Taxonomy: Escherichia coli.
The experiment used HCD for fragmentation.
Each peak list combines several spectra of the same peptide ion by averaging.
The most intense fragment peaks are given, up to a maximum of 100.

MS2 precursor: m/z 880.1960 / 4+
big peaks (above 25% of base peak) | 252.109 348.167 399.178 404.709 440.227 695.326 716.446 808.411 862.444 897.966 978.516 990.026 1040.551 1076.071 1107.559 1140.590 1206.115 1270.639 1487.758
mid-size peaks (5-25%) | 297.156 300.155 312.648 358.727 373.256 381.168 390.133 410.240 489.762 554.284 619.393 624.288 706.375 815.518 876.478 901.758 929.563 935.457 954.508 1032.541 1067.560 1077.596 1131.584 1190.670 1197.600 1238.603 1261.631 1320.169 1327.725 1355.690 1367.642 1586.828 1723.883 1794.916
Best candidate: HNFPQAIAVEMEATAIAHVC[+57.0215]HNFNVPFVVVR
Certainty: confident
Share of listed intensity explained: 88%; Bond coverage: 22 of 30; Protein: 5'-methylthioadenosine/S-adenosylhomocysteine nucleosidase (mtnN, P0AF12); Stretches of unproven order: H1-N2, P4-Q5, I16-H18, N22-F23, F27-V28, V29-R31
Fragment annotation:
252.109	b2
297.156	internal PQA
300.155	internal AVE
312.648	b5++
348.167	b6++
358.727	y6++
373.256	y3
381.168	b3-H2O
390.133	internal EME
399.178	b3
404.709	b7++
410.240	internal PQAI
440.227	b8++
489.762	b9++
554.284	b10++
619.393	y5
624.288	b5
695.326	b6
716.446	y6
808.411	b7
815.518	y7
901.758	b24+++
929.563	y8
954.508	y16++
978.516	b9
990.026	y17++
1040.551	y18++
1067.560	y19-NH3++
1076.071	y19++
1107.559	b10
1131.584	y20-H2O++
1140.590	y20++
1190.670	y10
1197.600	y21-NH3++
1206.115	y21++
1238.603	b11
1261.631	y22-H2O++
1270.639	y22++
1320.169	y23++
1327.725	y11
1355.690	y24++
1367.642	b12
1487.758	y12
1586.828	y13